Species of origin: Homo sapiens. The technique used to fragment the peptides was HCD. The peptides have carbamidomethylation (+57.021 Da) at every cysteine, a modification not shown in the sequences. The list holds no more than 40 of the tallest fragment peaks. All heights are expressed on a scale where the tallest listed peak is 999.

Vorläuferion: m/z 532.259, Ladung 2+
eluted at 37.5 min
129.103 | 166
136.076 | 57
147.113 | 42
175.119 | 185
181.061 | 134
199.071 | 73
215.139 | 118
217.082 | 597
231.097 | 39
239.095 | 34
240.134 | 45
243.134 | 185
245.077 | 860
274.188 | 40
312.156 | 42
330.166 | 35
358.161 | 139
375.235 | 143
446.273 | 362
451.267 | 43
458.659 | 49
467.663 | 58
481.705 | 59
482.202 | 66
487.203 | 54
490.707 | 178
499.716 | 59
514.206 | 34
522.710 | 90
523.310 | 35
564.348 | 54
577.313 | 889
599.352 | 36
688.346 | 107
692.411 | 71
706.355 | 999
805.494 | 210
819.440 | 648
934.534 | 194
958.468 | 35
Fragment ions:
175.12,y1 +R
274.19,y2 +V
375.24,y3 +T
446.27,y4 +A
577.31,y5 +M
706.36,y6 +E
819.44,y7 +L
245.08,b2 +DE
358.16,b3 +L
487.20,b4 +E
688.35,y6-H2O
217.08,a2
330.17,a3
215.14,int(EL-CO)
243.13,int(EL)
Peptide call: DELEMATVR [very high]
Mods: none
Molecular formula: C43H74N12O17S
Share of listed intensity explained: 74%
Bonds covered: 7 of 8
Source protein: Kv channel-interacting protein 4 (KCNIP4, Q6PIL6)
Position in protein: 59-67
Observed mass: 1062.503 Da
Order taken from the database: D1-E2